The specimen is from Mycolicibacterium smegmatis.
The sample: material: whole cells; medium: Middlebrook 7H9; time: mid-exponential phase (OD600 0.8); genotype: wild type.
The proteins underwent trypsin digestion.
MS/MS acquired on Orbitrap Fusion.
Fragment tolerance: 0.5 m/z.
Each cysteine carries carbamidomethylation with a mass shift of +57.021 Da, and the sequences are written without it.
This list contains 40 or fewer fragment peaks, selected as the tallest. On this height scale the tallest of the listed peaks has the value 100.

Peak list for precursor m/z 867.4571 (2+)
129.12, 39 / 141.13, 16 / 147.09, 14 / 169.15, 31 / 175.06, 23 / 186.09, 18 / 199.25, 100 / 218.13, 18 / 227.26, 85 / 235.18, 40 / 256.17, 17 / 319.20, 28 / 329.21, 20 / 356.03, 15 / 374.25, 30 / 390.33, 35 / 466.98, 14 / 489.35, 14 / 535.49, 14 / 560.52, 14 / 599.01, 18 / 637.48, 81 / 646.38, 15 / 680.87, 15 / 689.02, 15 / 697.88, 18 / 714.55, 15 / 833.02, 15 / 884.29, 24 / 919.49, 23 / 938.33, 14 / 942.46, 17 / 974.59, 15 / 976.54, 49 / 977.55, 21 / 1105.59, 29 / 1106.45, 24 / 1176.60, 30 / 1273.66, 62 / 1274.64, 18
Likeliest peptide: IIFSPAEGGSNTAVATAK
Assignment confidence: 99%
Formula: C76H124N20O26
Calculated mass: 1732.8996 Da
Precursor error: +0.0 ppm
Share of listed intensity explained: 66%
Organism: Mycolicibacterium smegmatis
Assignments:
129.12, 39 y1-H2O / 141.13, 16 ? / 147.09, 14 y1 / 169.15, 31 ? / 175.06, 23 ? / 186.09, 18 ? / 199.25, 100 a2 / 218.13, 18 y2 / 227.26, 85 b2 / 235.18, 40 ? / 256.17, 17 ? / 319.20, 28 y3 / 329.21, 20 ? / 356.03, 15 ? / 374.25, 30 b3 / 390.33, 35 y4 / 466.98, 14 ? / 489.35, 14 y5 / 535.49, 14 ? / 560.52, 14 y6 / 599.01, 18 ? / 637.48, 81 y14++ / 646.38, 15 ? / 680.87, 15 y15++ / 689.02, 15 ? / 697.88, 18 ? / 714.55, 15 ? / 833.02, 15 ? / 884.29, 24 ? / 919.49, 23 y10 / 938.33, 14 ? / 942.46, 17 ? / 974.59, 15 ? / 976.54, 49 y11 / 977.55, 21 y11 M+1 / 1105.59, 29 y12 / 1106.45, 24 y12 M+1 / 1176.60, 30 y13 / 1273.66, 62 y14 / 1274.64, 18 y14 M+1